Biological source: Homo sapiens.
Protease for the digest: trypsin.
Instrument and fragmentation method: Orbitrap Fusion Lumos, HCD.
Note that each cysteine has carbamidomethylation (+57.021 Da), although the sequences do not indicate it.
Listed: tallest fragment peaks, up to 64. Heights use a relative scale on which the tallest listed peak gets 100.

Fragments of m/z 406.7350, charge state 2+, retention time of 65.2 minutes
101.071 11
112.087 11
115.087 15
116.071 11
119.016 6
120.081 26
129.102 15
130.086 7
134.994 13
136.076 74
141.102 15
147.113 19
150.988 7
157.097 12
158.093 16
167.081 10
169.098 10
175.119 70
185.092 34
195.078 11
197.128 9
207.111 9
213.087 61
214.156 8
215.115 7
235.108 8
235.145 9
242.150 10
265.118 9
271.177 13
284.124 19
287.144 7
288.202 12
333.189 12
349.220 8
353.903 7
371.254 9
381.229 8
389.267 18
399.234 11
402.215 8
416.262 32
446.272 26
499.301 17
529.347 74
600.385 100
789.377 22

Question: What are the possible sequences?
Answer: PDAIQLR (very strong)

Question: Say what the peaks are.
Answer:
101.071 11 immonium Q
112.087 11 immonium R-NH3
115.087 15 ?
116.071 11 ?
119.016 6 ?
120.081 26 ?
129.102 15 ?
130.086 7 ?
134.994 13 ?
136.076 74 ?
141.102 15 ?
147.113 19 ?
150.988 7 ?
157.097 12 ?
158.093 16 y1-NH3
167.081 10 ?
169.098 10 ?
175.119 70 y1
185.092 34 a2
195.078 11 b2-H2O
197.128 9 ?
207.111 9 ?
213.087 61 b2
214.156 8 int(IQ-CO)
215.115 7 ?
235.108 8 ?
235.145 9 ?
242.150 10 int(IQ)
265.118 9 ?
271.177 13 y2-NH3
284.124 19 b3
287.144 7 ?
288.202 12 y2
333.189 12 ?
349.220 8 ?
353.903 7 ?
371.254 9 ?
381.229 8 ?
389.267 18 ?
399.234 11 y3-NH3
402.215 8 ?
416.262 32 y3
446.272 26 ?
499.301 17 ?
529.347 74 y4
600.385 100 y5
789.377 22 ?

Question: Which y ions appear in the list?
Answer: y1, y2, y3, y4 and y5.

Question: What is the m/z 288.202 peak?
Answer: That peak, m/z 288.202, is y2: the last 2 residues (LR), charge 1+.